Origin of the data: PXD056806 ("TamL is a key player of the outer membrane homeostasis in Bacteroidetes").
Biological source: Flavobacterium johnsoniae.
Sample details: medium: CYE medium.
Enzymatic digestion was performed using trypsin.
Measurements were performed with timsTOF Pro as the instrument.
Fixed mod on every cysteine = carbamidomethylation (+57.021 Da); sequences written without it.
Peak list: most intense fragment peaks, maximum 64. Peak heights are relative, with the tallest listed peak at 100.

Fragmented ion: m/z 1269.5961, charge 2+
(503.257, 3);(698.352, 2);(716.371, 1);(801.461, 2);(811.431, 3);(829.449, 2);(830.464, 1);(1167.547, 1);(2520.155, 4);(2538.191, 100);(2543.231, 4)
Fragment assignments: 503.257 y5, 1167.547 y10, 716.371 b8, 829.449 b9, 698.352 b8-H2O, 811.431 b9-H2O, 801.461 a9, 2538.191 parent
Top hit: LGFGLNGGIPTDNDYDWSLGGDVR - 60%